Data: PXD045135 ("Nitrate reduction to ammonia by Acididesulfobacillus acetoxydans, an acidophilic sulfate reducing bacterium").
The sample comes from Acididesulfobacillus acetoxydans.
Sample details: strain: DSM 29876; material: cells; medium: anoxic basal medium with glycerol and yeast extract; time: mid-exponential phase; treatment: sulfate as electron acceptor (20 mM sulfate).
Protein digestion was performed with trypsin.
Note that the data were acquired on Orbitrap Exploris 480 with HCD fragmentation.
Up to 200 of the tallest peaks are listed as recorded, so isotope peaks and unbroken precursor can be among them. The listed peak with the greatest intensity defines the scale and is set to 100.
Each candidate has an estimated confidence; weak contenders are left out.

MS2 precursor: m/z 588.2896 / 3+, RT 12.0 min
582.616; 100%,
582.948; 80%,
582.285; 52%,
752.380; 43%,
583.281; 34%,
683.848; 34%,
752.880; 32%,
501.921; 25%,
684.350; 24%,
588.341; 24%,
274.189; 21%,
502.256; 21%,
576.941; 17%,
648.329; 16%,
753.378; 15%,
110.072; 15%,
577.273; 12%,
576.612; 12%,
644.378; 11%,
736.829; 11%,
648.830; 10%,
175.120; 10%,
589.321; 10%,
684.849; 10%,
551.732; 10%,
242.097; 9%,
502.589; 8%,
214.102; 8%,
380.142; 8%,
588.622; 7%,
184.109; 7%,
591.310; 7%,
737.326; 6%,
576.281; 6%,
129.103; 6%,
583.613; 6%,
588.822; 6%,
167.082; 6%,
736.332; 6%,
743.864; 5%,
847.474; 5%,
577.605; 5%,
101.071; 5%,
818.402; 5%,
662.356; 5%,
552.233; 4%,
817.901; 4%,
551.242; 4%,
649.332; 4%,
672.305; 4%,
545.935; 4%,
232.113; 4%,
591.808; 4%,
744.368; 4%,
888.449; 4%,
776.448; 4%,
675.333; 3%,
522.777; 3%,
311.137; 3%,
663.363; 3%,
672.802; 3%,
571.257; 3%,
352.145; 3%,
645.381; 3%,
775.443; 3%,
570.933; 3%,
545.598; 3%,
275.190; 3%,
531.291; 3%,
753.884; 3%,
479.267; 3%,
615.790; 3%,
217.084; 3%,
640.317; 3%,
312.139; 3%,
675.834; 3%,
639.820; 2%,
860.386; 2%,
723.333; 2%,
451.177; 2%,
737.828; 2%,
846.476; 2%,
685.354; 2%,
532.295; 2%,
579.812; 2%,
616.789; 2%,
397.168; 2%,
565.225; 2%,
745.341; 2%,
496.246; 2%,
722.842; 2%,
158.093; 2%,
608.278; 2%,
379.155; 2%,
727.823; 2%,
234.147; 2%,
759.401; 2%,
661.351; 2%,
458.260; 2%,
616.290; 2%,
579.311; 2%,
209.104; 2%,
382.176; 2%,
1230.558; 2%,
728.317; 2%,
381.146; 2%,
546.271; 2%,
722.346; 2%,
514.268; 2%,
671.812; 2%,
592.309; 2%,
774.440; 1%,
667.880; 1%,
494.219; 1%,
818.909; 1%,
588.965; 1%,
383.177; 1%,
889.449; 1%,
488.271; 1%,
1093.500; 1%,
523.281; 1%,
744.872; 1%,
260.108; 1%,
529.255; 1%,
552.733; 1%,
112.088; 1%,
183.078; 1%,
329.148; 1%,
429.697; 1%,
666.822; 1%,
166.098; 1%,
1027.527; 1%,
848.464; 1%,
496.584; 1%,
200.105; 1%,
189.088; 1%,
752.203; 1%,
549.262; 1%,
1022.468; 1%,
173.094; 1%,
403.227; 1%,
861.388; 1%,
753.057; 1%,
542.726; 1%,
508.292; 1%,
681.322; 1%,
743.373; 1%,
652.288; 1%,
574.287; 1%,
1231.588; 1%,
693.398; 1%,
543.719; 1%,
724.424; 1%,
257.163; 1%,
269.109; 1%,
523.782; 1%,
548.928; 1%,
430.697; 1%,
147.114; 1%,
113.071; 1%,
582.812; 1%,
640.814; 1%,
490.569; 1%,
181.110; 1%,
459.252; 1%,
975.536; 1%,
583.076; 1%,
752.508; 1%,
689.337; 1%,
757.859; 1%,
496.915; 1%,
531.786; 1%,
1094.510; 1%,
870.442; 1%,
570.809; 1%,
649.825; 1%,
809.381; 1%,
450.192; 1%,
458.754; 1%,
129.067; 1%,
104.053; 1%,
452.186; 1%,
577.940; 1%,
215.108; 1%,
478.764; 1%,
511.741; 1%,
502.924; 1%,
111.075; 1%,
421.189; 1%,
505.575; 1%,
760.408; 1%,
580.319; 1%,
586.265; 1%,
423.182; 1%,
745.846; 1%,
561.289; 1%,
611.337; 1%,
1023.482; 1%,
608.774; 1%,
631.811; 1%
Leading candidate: QMHANHREDIQEVR (very high)
PTMs: none; Precursor mass error: +8.0 ppm; Intensity explained: 74%; Backbone bonds with an ion: 12 of 13; Source protein: Elongation factor G (fusA, A0A8S0W1Y7); Location: 356-369; Organism: Acididesulfobacillus acetoxydans; Precursor neutral mass: 1761.847 Da; Termini: one end was not made by the enzyme; Residues whose order the peaks leave open: Q11-E12
Fragment annotation: [(175.120, "y1"), (274.189, "y2"), (531.291, "y4"), (644.378, "y5"), (759.401, "y6"), (888.449, "y7"), (522.777, "y8 2+"), (591.310, "y9 2+"), (648.329, "y10 2+"), (683.848, "y11 2+"), (752.380, "y12 2+"), (501.921, "y12 3+"), (817.901, "y13 2+"), (545.598, "y13 3+"), (260.108, "b2"), (397.168, "b3"), (745.341, "b12 2+"), (158.093, "y1-NH3"), (257.163, "y2-NH3"), (514.268, "y4-NH3"), (870.442, "y7-H2O"), (1027.527, "y8-NH3"), (639.820, "y10-NH3 2+"), (675.333, "y11-NH3 2+"), (743.373, "y12-H2O 2+"), (743.864, "y12-NH3 2+"), (809.381, "y13-NH3 2+"), (242.097, "b2-H2O"), (379.155, "b3-H2O"), (380.142, "b3-NH3"), (450.192, "b4-H2O"), (451.177, "b4-NH3"), (565.225, "b5-NH3"), (429.697, "b7-NH3 2+"), (494.219, "b8-NH3 2+"), (551.242, "b9-H2O 2+"), (551.732, "b9-NH3 2+"), (608.278, "b10-NH3 2+"), (671.812, "b11-H2O 2+"), (672.305, "b11-NH3 2+"), (736.332, "b12-H2O 2+"), (736.829, "b12-NH3 2+"), (101.071, "a1"), (232.113, "a2"), (582.285, "parent-H2O 3+"), (582.616, "parent-NH3 3+"), (181.110, "internal HA-CO"), (209.104, "internal HA"), (269.109, "internal MH"), (104.053, "Imm-M"), (110.072, "Imm-H"), (112.088, "Imm-R-NH3"), (111.075, "Imm-H 13C"), (275.190, "y2 13C"), (381.146, "b3-NH3 13C"), (502.256, "y12 3+ 13C"), (502.589, "y12 3+ 13C2"), (502.924, "y12 3+ 13C3"), (523.281, "y8 2+ 13C"), (523.782, "y8 2+ 13C2"), (545.935, "y13 3+ 13C"), (546.271, "y13 3+ 13C2"), (552.233, "b9-NH3 2+ 13C"), (552.733, "b9-NH3 2+ 13C2"), (582.948, "parent-NH3 3+ 13C"), (583.281, "parent-NH3 3+ 13C2"), (583.613, "parent-NH3 3+ 13C3"), (591.808, "y9 2+ 13C"), (592.309, "y9 2+ 13C2"), (640.317, "y10-NH3 2+ 13C"), (640.814, "y10-NH3 2+ 13C2"), (645.381, "y5 13C"), (648.830, "y10 2+ 13C"), (649.332, "y10 2+ 13C2"), (672.802, "b11-NH3 2+ 13C"), (675.834, "y11-NH3 2+ 13C"), (684.350, "y11 2+ 13C"), (684.849, "y11 2+ 13C2"), (685.354, "y11 2+ 13C3"), (737.326, "b12-NH3 2+ 13C"), (737.828, "b12-NH3 2+ 13C2"), (744.368, "y12-NH3 2+ 13C"), (744.872, "y12-NH3 2+ 13C2"), (745.846, "b12 2+ 13C"), (752.880, "y12 2+ 13C"), (753.378, "y12 2+ 13C2"), (753.884, "y12 2+ 13C3"), (760.408, "y6 13C"), (818.402, "y13 2+ 13C"), (818.909, "y13 2+ 13C2"), (889.449, "y7 13C")]